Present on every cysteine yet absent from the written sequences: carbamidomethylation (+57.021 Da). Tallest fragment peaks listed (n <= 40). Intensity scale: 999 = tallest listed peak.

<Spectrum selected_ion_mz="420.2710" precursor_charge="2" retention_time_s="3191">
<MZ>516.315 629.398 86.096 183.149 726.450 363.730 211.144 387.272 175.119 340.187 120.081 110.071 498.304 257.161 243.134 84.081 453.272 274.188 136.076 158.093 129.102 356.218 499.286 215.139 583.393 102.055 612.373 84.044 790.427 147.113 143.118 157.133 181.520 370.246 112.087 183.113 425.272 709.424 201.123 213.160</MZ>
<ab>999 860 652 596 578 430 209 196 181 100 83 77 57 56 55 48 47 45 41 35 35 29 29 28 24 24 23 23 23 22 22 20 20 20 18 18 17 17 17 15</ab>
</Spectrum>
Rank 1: IPIEIVR
Confidence: 99%
Next best: none
Modifications: none
Elemental formula: C39H70N10O10
Calculated mass: 838.5276 Da
Precursor mass error: -0.2 ppm
Backbone bonds with an ion: 6 of 6
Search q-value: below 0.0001
Source protein: non-specific serine/threonine protein kinase (TGME49_253940, S8F7E1)
Location: 354-360
Taxon: Toxoplasma gondii
Precursor neutral mass: 838.527 Da
Residues the ladder does not order: none
Fragment ions: 516.32 [y4], 629.40 [y5], 86.10 [imm(L/I)], 183.15 [a2], 726.45 [y6], 363.73 [y6²⁺], 211.14 [b2], 387.27 [y3], 175.12 [y1], 340.19 [int PIE], 498.30 [y4-H2O], 257.16 [y2-NH3], 243.13 [int IE], 453.27 [b4], 274.19 [y2], 158.09 [y1-NH3], 356.22 [int IEI], 499.29 [y4-NH3], 215.14 [int IE-CO], 102.06 [imm(E)], 612.37 [y5-NH3], 84.04 [imm(E-H2O)], 370.25 [y3-NH3], 112.09 [imm(R-NH3)], 709.42 [y6-NH3], 213.16 [int IV]

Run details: Sample organism: Toxoplasma gondii ME49. Recorded for this sample: strain: ME49; extract: in-gel tryptic digest. The proteins had been digested by trypsin. Instrument used: Orbitrap Eclipse.